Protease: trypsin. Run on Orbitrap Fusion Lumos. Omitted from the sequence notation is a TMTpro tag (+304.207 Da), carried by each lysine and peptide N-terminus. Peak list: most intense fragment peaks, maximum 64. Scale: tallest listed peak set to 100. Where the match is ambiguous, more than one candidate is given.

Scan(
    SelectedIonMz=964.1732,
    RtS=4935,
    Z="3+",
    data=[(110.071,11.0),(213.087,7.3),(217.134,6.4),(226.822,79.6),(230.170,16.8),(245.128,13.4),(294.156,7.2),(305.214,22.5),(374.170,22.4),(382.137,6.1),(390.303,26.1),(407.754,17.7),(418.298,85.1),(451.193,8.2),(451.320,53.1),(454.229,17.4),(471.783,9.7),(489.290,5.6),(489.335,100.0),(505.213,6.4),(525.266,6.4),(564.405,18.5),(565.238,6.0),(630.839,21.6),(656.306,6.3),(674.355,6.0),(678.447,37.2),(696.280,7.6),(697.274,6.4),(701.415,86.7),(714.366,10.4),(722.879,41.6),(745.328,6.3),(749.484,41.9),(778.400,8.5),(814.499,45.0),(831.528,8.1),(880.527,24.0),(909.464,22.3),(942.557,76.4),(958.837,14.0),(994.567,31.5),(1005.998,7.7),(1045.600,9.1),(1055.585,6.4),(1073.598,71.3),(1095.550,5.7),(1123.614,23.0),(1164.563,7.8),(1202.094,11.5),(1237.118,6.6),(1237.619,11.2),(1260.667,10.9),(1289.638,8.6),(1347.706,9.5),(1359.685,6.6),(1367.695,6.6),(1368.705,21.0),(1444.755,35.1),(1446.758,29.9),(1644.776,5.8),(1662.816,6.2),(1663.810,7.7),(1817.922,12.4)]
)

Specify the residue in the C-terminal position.
K, lysine.

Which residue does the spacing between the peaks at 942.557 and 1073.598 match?
That is a gap of 131.041, so it matches methionine (M) (residue mass 131.040).

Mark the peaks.
451.320 -> y(1) +K, 564.405 -> y(2) +L, 678.447 -> y(3) +N, 749.484 -> y(4) +A, 880.527 -> y(5) +M, 994.567 -> y(6) +N, 1123.614 -> y(7) +E, 1260.667 -> y(8) +H, 630.839 -> y(8)^2+, 1347.706 -> y(9) +S, 674.355 -> y(9)^2+, 1444.755 -> y(10) +P, 722.879 -> y(10)^2+, 1817.922 -> y(13) +PFE, 909.464 -> y(13)^2+, 1095.550 -> y(16)^2+ +LQM, 1237.118 -> y(19)^2+ +APD, 418.298 -> b(1) +I, 489.335 -> b(2) +A, 701.415 -> b(4) +PD, 814.499 -> b(5) +L, 942.557 -> b(6) +Q, 1073.598 -> b(7) +M, 1446.758 -> b(10) +PFE, 1005.998 -> b(15)^2+, 714.366 -> y(10)-17^2+, 778.400 -> y(11)-18^2+, 1055.585 -> b(7)-18, 390.303 -> a(1), 1045.600 -> a(7), 213.087 -> PD internal, 217.134 -> PF-28 internal, 245.128 -> PF internal, 374.170 -> PFE internal, 451.193 -> EPSH internal, 454.229 -> PDLQ internal, 505.213 -> MPFE internal, 565.238 -> PSHEN internal, 696.280 -> PSHENM internal, 110.071 -> Imm-H, 305.214 -> cleaved tag, 1237.619 -> y(19)^2+ isotope

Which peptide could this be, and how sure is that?
IAPDLQMPFEPSHENMANLK (99%)

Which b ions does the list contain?
b1, b2, b4, b5, b6, b7, b10 and b15.

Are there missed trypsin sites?
There are none.